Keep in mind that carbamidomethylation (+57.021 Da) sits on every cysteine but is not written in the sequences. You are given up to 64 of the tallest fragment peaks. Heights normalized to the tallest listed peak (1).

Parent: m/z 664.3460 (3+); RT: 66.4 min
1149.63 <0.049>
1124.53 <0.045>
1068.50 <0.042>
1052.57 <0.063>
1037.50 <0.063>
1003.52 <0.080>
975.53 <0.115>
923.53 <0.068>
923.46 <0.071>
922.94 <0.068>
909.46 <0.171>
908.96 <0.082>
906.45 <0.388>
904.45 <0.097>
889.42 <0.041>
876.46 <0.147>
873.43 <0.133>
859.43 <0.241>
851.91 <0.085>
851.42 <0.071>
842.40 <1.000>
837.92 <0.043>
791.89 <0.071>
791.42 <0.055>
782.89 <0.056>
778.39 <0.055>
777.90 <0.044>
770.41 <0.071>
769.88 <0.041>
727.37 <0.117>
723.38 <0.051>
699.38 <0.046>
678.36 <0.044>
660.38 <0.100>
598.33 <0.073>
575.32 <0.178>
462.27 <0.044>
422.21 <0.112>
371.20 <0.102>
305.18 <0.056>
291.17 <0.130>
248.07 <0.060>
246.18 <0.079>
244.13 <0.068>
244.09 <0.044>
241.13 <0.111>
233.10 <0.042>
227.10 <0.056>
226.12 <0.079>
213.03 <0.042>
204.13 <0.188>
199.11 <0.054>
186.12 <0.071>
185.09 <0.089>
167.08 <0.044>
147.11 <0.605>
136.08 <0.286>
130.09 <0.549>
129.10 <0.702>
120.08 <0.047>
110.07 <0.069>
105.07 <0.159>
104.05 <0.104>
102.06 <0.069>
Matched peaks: 147.11 is y1, 246.18 is y2, 923.53 is y8, 462.27 is y8++, 1052.57 is y9, 1149.63 is y10, 575.32 is y10++, 371.20 is b3, 598.33 is b5, 727.37 is b6, 842.40 is b7, 1068.50 is b9, 791.89 is b14++, 873.43 is b15++, 129.10 is y1-H2O, 130.09 is y1-NH3, 782.89 is b14-H2O++, 699.38 is a6, 199.11 is int PE-CO, 227.10 is int PE, 244.09 is int NE, 102.06 is immonium E, 136.08 is immonium Y
Leading candidate: (+42.01)-ATRLNEDPEGSRITYVK 99%
PTMs: acetylation on the N-terminus
Theoretical neutral mass: 1990.0120 Da
Error: +2.1 ppm
Explained intensity: 55%
Backbone bonds with an ion: 9 of 16
Taxon: Mus musculus
Neutral mass: 1990.016 Da
Order taken from the database: A1-R3, L4-N5, G10-T14

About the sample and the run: In terms of species, the sample is from Mus musculus. Protein digestion was performed with trypsin. Ions fragmented via HCD.